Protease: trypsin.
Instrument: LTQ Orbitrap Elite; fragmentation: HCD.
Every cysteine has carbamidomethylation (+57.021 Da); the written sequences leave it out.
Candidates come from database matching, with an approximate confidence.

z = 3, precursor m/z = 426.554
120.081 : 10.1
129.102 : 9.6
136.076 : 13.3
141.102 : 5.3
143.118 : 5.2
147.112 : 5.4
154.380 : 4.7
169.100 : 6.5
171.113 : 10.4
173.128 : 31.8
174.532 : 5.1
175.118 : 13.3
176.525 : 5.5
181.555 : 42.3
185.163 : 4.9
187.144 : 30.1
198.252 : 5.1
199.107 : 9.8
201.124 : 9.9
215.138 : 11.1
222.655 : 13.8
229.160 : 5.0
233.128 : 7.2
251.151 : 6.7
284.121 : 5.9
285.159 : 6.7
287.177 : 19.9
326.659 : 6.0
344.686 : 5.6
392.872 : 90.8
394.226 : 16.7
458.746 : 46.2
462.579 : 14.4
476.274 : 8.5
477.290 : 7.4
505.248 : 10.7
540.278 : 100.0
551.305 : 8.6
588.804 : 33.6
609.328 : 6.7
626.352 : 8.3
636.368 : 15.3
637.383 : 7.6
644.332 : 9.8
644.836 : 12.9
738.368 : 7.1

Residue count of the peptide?
Peptide length = 10 residues.

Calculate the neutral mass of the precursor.
1276.640 Da, found by subtracting 1.00728 from the m/z and multiplying the difference by 3.

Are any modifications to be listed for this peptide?
No, nothing to report.

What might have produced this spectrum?
TPYEVDELRR [0.99]

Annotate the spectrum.
540.278 y8++; 392.872 y9+++; 458.746 y7++; 588.804 y9++; 287.177 y4++; 394.226 y6++; 222.655 y3++; 136.076 imm(Y); 175.118 y1; 171.113 a2; 199.107 b2; 344.686 y5++